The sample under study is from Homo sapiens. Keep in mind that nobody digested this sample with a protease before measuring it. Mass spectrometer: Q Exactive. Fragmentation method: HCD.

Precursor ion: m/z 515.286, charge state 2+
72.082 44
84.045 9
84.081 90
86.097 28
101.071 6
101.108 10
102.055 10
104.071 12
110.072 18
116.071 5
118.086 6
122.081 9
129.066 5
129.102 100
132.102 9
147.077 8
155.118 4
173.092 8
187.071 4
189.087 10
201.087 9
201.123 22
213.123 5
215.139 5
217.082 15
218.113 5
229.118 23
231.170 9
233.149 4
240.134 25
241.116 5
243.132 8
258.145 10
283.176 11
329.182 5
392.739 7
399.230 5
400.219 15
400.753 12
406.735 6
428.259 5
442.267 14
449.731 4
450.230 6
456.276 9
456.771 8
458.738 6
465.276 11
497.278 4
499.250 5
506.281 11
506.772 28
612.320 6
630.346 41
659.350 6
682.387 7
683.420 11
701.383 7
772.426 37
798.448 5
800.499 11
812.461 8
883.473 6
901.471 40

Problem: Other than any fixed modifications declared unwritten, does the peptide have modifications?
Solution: No, none to report.

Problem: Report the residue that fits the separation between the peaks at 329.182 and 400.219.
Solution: The spacing of 71.037 matches alanine (A), whose residue mass is 71.037.

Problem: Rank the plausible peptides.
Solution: KEAAPGKSEL - probable, 90%

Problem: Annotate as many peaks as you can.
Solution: 84.045 immonium E-H2O | 84.081 immonium K-NH3 | 86.097 immonium L/I | 101.108 a1+ | 102.055 immonium E | 132.102 y1+ | 240.134 b2-H2O+ | 241.116 b2-NH3+ | 243.132 y2-H2O+ | 258.145 b2+ | 283.176 internal PGK | 329.182 b3+ | 400.219 b4+ | 449.731 b9++ | 499.250 internal PGKSE | 506.281 precursor-H2O++ | 506.772 precursor-NH3++ | 630.346 y6+ | 682.387 b7+ | 701.383 y7+ | 772.426 y8+ | 901.471 y9+

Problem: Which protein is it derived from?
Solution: Little elongation complex subunit 1 (ICE1, Q9Y2F5), residues 521 to 530.

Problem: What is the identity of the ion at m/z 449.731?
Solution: It is b9++ at m/z 449.731: the first 9 residues (KEAAPGKSE), charge 2+.

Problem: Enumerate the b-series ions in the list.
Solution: b2, b3, b4, b7 and b9.